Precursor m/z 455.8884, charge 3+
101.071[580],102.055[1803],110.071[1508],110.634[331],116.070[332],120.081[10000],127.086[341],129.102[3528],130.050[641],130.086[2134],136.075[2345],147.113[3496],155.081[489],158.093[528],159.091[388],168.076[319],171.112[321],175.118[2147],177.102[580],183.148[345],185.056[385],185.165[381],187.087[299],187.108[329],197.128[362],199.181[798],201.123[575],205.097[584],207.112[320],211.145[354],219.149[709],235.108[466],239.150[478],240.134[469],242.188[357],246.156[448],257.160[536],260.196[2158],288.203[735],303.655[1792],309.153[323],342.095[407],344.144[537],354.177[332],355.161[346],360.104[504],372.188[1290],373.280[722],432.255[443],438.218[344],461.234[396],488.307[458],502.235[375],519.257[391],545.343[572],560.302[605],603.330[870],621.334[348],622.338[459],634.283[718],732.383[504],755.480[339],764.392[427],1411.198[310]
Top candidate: KQDFDEDDILK
Probability: 99%
Formula: C59H92N14O23
Intensity explained: 58%
Cleavages seen: 9 of 10
Neutral mass: 1364.643 Da
Order not fixed by the main ion series: K1-Q2
Annotated peaks:
* 101.07 = imm. Q
* 102.06 = imm. E
* 120.08 = b2-H2O++
* 129.10 = y1-H2O
* 130.09 = y1-NH3
* 147.11 = y1
* 239.15 = b2-H2O
* 240.13 = b2-NH3
* 242.19 = y2-H2O
* 257.16 = b2
* 260.20 = y2
* 342.10 = DED-H2O internal
* 344.14 = DDI internal
* 354.18 = b3-H2O
* 355.16 = b3-NH3
* 360.10 = DED internal
* 372.19 = b3
* 373.28 = y3
* 488.31 = y4
* 502.24 = b4-NH3
* 519.26 = b4
* 603.33 = y5
* 634.28 = b5
* 732.38 = y6

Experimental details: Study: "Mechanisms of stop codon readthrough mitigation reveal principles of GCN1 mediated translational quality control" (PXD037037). The study's record names Caenorhabditis elegans and Homo sapiens. Protein cleavage by trypsin. Mass spectrometer Q Exactive HF, fragmentation HCD.